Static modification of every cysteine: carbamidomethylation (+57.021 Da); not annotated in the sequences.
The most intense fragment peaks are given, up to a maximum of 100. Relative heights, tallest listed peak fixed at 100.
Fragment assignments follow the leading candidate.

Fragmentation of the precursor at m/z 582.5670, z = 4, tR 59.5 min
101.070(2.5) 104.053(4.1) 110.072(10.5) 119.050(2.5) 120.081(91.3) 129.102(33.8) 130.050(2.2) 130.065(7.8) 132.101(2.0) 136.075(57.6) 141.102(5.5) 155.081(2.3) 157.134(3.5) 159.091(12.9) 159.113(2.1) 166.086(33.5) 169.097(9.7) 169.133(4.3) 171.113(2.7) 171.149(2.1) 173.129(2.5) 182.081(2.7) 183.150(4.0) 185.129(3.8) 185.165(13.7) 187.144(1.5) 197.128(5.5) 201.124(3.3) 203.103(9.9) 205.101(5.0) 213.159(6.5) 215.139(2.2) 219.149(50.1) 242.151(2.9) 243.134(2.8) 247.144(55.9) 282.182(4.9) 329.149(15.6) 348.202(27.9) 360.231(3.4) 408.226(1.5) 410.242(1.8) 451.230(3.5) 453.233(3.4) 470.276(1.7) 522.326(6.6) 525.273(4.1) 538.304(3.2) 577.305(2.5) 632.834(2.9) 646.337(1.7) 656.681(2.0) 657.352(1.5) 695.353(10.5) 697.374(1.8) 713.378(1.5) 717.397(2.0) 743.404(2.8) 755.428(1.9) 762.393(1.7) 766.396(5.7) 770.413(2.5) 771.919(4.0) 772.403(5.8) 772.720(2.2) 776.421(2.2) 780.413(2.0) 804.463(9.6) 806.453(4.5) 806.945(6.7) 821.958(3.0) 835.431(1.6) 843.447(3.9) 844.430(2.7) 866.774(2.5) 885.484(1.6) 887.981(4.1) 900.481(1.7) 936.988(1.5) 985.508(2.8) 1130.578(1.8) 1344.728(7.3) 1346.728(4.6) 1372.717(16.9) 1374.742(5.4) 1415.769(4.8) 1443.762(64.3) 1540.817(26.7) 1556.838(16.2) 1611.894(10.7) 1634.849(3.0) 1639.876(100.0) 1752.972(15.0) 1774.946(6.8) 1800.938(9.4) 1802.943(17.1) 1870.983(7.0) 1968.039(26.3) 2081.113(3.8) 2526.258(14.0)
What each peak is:
* 101.07 = immonium Q
* 110.07 = immonium H
* 120.08 = immonium F
* 136.08 = immonium Y
* 166.09 = y1
* 219.15 = a2
* 247.14 = b2
* 282.18 = IPA internal
* 329.15 = y2
* 360.23 = b3
* 410.24 = PALQ internal
* 525.27 = y4
* 656.68 = y17^3
* 776.42 = parent^3
* 835.43 = y14-NH3^2
* 900.48 = y15^2
* 1870.98 = y16
* 1968.04 = y17
* 2081.11 = y18
Suggested sequence: FVIPALQVAHFQRSHAPVYF
Match probability: 90%
Mods: none | Formula: C113H163N29O25 | Calculated mass: 2326.2375 Da | Precursor error: +0.6 ppm | Bond coverage: 7 of 19 | Measured neutral mass: 2326.239 Da | Residues the ladder does not order: F1-V2, L6-A16, P17-V18

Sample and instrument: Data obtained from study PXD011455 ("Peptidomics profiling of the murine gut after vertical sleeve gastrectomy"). Organism: Mus musculus. Recorded for this sample: extract: 80% acetonitrile supernatant, HLB solid phase extraction, reduced and alkylated peptides. These are peptides measured without any protease digest. These spectra were measured on Q Exactive.